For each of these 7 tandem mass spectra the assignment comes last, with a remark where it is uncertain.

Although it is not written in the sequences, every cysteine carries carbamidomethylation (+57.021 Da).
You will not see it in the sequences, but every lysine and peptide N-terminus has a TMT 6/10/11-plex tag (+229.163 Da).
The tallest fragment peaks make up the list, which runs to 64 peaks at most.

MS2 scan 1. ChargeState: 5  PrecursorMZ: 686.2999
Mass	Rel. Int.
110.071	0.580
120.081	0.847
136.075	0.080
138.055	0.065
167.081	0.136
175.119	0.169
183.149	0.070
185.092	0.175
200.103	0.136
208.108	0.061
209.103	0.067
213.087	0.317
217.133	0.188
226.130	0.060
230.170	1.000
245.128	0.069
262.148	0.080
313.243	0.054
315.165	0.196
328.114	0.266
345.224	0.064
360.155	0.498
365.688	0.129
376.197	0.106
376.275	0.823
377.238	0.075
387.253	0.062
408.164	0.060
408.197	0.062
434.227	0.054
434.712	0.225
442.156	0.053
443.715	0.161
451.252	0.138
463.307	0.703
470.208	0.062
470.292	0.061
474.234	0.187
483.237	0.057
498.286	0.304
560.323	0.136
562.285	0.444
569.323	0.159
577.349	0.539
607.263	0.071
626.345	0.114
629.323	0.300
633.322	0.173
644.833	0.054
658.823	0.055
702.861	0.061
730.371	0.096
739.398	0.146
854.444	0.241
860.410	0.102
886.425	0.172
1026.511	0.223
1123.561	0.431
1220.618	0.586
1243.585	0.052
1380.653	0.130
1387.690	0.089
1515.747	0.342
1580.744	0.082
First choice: M(+15.99)GQAGS(+79.97)TIS(+79.97)NSHAQPFDFPDDNQNSK
P(correct): 0.30
Close rivals: M(+15.99)GQAGS(+79.97)TISNS(+79.97)HAQPFDFPDDNQNSK (confidence 0.25); M(+15.99)GQAGST(+79.97)IS(+79.97)NSHAQPFDFPDDNQNSK (confidence 0.10); M(+15.99)GQAGST(+79.97)ISNS(+79.97)HAQPFDFPDDNQNSK (confidence 0.10); anything else (confidence 0.25)
The fragments leave the site open.
Identified fragments (best match): 110.071 imm. H | 120.081 imm. F | 230.170 intact tag | 328.114 PDD internal | 360.155 PFD internal | 376.275 y1 | 434.227 b2 | 442.156 PDDN internal | 463.307 y2 | 498.286 b3-CH4SO | 560.323 y3-NH3 | 562.285 b3 | 569.323 b4-CH4SO | 577.349 y3 | 626.345 b5-CH4SO | 633.322 b4 | 860.410 b7-H3PO4

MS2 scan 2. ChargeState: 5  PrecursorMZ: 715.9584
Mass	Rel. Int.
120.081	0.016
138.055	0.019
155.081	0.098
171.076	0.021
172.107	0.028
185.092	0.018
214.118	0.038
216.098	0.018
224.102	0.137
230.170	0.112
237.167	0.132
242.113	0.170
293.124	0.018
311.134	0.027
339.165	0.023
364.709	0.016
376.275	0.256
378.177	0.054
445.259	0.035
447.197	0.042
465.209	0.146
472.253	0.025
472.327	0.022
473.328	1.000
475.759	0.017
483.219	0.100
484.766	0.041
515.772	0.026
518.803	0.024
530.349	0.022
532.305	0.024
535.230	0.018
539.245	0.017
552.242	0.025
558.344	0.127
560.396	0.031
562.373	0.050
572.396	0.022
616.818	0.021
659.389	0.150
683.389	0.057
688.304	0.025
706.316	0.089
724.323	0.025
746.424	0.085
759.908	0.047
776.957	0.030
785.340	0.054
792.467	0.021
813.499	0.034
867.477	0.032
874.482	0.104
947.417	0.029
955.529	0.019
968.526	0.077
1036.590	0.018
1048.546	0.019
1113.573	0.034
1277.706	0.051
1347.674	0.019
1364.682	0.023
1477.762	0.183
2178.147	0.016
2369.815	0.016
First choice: TNLTSQSSTTNLPGSPGSPGSPGSPGS(+79.97)PGSVPK
P(correct): 0.85
Close rivals: anything else (confidence 0.15)
Chemical formula: C142[13C]8H246N39[15N]2O57P
Identified fragments: 155.081 PG internal | 185.092 SP internal | 216.098 SQ internal | 224.102 PGS-H2O internal | 230.170 intact tag | 237.167 y2(2+) | 242.113 PGS internal | 339.165 PGSP internal | 376.275 y1 | 445.259 b2 | 473.328 y2 | 483.219 PGSPGS internal | 518.803 y9-H3PO4(2+) | 530.349 a3 | 558.344 b3 | 572.396 y3 | 659.389 b4 | 746.424 b5 | 759.908 y15-H3PO4(2+) | 813.499 y6 | 874.482 b6 | 1036.590 y9-H3PO4 | 1048.546 b8 | 1277.706 y12-H3PO4 | 1364.682 b11 | 1477.762 b12

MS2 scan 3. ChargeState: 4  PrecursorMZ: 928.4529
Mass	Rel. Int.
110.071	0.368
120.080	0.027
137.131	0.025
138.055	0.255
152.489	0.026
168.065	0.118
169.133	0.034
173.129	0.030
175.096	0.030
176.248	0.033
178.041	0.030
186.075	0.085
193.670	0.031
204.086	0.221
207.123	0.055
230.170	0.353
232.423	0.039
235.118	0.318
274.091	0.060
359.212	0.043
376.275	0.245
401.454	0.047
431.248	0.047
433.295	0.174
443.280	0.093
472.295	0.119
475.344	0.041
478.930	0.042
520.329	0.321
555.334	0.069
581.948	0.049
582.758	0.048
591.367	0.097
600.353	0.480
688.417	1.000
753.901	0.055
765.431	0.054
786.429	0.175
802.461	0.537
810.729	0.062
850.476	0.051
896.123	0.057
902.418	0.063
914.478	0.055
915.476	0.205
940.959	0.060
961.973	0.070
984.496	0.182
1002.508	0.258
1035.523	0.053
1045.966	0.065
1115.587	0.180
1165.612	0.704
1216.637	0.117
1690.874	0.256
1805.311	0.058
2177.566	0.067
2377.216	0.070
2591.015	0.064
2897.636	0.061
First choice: EIQWESLTTS(+79.97)AAEGAHPSPLMPHENPASGK
P(correct): 0.60
Close rivals: EIQWESLTT(+79.97)SAAEGAHPSPLMPHENPASGK (confidence 0.35)
The fragments leave the site open.
Identified fragments (best match): 110.071 imm. H | 207.123 HP-CO internal | 230.170 intact tag | 235.118 HP internal | 359.212 b1 | 376.275 y1 | 433.295 y2 | 472.295 b2 | 520.329 y3 | 591.367 y4 | 600.353 b3 | 688.417 y5 | 753.901 y12(2+) | 786.429 b4 | 802.461 y6 | 914.478 y15(2+) | 915.476 b5 | 961.973 b16-H3PO4(2+) | 984.496 b6-H2O | 1002.508 b6 | 1115.587 b7 | 1165.612 y9 | 1216.637 b8 | 1690.874 y14

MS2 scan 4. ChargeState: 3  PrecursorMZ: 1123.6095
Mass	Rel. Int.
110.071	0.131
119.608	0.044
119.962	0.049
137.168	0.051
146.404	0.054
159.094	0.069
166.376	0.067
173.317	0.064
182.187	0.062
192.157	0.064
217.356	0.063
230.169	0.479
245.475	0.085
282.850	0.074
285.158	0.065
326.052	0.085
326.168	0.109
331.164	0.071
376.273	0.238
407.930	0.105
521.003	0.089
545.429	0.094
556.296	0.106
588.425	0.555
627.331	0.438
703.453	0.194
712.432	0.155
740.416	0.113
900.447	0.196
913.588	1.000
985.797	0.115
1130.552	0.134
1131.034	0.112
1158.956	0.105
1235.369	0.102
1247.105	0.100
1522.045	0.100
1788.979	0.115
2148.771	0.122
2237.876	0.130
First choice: YYALCGFGGVLSCGLTHTAVVPLDLVK
P(correct): 0.90
Close rivals: -
Chemical formula: C149[13C]8H248N34[15N]2O41S2
Identified fragments: 110.071 imm. H | 230.169 intact tag | 326.168 PLD internal | 376.273 y1 | 556.296 b2 | 588.425 y3 | 627.331 b3 | 703.453 y4 | 740.416 b4 | 900.447 b5 | 913.588 y6

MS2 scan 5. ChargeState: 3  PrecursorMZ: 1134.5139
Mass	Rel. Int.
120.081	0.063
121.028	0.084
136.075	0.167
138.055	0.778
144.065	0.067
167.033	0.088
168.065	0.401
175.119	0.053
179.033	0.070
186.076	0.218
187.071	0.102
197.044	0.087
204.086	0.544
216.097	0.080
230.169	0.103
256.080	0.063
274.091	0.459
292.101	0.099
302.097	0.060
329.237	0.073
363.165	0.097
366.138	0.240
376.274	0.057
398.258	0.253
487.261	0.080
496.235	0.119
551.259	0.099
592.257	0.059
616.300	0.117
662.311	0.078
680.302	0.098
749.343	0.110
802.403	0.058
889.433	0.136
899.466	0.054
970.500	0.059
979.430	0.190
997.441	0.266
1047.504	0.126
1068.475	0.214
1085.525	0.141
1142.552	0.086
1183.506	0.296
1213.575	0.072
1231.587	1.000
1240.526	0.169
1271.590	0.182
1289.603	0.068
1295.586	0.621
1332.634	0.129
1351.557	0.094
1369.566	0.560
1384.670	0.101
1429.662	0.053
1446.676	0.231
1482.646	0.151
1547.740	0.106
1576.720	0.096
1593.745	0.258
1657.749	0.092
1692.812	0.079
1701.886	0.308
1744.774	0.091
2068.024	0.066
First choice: VS(+79.97)PSSTEADGELYVFNTPSGTSSVETQM(+15.99)R
P(correct): 0.99
Close rivals: -
Chemical formula: C137[13C]4H223N35[15N]O57PS
Identified fragments: 120.081 imm. F | 136.075 imm. Y | 175.119 y1 | 187.071 AD internal | 216.097 NT internal | 230.169 intact tag | 302.097 DGE internal | 329.237 b1 | 363.165 FNT internal | 398.258 b2-H3PO4 | 487.261 y4-CH4SO | 496.235 b2 | 551.259 y4 | 616.300 y5-CH4SO | 662.311 b4-H2O | 680.302 y5 | 749.343 b5-H2O | 802.403 y7-CH4SO | 889.433 y8-CH4SO | 899.466 b7-H3PO4 | 970.500 b8-H3PO4 | 979.430 b7-H2O | 997.441 b7 | 1047.504 y10-CH4SO | 1068.475 b8 | 1085.525 b9-H3PO4 | 1142.552 b10-H3PO4 | 1183.506 b9 | 1231.587 y12-CH4SO | 1240.526 b10 | 1271.590 b11-H3PO4 | 1295.586 y12 | 1332.634 y13-CH4SO | 1351.557 b11-H2O | 1369.566 b11 | 1384.670 b12-H3PO4 | 1446.676 y14-CH4SO | 1482.646 b12 | 1547.740 b13-H3PO4 | 1593.745 y15-CH4SO | 1657.749 y15 | 1692.812 y16-CH4SO | 1744.774 b14

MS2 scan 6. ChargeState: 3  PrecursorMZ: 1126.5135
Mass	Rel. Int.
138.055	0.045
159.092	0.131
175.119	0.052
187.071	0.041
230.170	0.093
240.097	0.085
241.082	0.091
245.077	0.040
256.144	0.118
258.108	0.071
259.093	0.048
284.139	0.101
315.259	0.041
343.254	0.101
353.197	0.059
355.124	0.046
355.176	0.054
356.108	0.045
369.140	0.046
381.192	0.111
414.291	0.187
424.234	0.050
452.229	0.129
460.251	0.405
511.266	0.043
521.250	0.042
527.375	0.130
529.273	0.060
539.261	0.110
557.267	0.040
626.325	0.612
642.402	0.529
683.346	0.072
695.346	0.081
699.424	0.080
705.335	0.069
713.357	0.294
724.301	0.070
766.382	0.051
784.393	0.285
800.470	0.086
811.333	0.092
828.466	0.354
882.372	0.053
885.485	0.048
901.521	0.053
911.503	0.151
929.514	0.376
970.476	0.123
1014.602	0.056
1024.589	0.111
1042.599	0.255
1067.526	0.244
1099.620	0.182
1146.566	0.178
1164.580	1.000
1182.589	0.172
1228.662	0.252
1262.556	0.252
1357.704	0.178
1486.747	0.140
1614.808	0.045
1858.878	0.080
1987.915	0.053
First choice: LALDGETLGEEEQEDEQPPWASPS(+79.97)PTSR
P(correct): 0.99
Close rivals: -
Chemical formula: C138[13C]4H219N35[15N]O57P
Identified fragments: 159.092 imm. W | 175.119 y1 | 187.071 GE internal | 230.170 intact tag | 240.097 EQ-H2O internal | 241.082 EE-H2O internal | 245.077 ED internal | 256.144 PW-CO internal | 258.108 EQ internal | 259.093 EE internal | 284.139 PW internal | 315.259 a1 | 343.254 b1 | 355.176 PWA internal | 381.192 PPW internal | 414.291 b2 | 452.229 PPWA internal | 460.251 y4 | 527.375 b3 | 529.273 y5-H3PO4 | 539.261 PPWAS internal | 626.325 y6-H3PO4 | 642.402 b4 | 699.424 b5 | 713.357 y7-H3PO4 | 724.301 y6 | 784.393 y8-H3PO4 | 800.470 a6 | 811.333 y7 | 828.466 b6 | 882.372 y8 | 901.521 a7 | 911.503 b7-H2O | 929.514 b7 | 970.476 y9-H3PO4 | 1014.602 a8 | 1024.589 b8-H2O | 1042.599 b8 | 1067.526 y10-H3PO4 | 1099.620 b9 | 1164.580 y11-H3PO4 | 1228.662 b10 | 1262.556 y11 | 1357.704 b11 | 1486.747 b12 | 1614.808 b13 | 1858.878 b15 | 1987.915 b16

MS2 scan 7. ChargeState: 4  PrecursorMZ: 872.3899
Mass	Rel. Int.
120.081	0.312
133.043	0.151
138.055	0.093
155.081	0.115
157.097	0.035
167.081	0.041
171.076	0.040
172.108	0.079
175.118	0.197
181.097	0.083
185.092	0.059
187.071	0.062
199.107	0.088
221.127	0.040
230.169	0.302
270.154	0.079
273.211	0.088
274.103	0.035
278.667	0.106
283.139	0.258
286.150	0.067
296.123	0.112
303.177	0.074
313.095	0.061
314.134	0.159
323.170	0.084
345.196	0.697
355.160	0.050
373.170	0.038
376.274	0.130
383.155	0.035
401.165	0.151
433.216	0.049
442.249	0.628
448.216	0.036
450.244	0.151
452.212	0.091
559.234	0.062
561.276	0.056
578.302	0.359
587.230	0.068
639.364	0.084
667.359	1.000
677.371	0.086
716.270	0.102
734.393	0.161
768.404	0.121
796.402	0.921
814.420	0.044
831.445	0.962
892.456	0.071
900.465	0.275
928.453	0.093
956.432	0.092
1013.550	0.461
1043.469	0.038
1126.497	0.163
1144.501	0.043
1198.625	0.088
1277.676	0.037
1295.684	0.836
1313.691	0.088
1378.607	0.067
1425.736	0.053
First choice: DPPQECSTFSPTDSGEEPGQLS(+79.97)PGVQFQR
P(correct): 0.99
Close rivals: -
Chemical formula: C142[13C]4H222N38[15N]O56PS
Identified fragments: 120.081 imm. F | 133.043 imm. C(cam) | 155.081 PG internal | 157.097 GV internal | 167.081 SP-H2O internal | 175.118 y1 | 181.097 PT-H2O internal | 185.092 SP internal | 187.071 GE internal | 199.107 PT internal | 230.169 intact tag | 274.103 SGE internal | 283.139 PGQ internal | 286.150 y2-NH3 | 296.123 PTD-H2O internal | 303.177 y2 | 314.134 PTD internal | 323.170 PPQ internal | 345.196 b1 | 355.160 PQE internal | 401.165 SPTD internal | 433.216 y3-NH3 | 442.249 b2 | 450.244 y3 | 452.212 PPQE internal | 561.276 y4-NH3 | 578.302 y4 | 587.230 PTDSGE internal | 639.364 a4 | 667.359 b4 | 677.371 y5 | 734.393 y6 | 768.404 a5 | 796.402 b5 | 814.420 y7-NH3 | 831.445 y7 | 900.465 y8-H3PO4 | 956.432 b6 | 1013.550 y9-H3PO4 | 1043.469 b7 | 1126.497 b8-H2O | 1144.501 b8 | 1198.625 y11-H3PO4 | 1295.684 y12-H3PO4 | 1378.607 b10

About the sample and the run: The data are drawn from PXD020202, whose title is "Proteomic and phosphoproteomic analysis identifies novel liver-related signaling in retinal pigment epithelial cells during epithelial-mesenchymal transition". Sample: Homo sapiens. Proteins were subjected to digestion with trypsin. The instrument was Q Exactive. Fragments with a clear isotope pattern were recalculated as singly charged ions.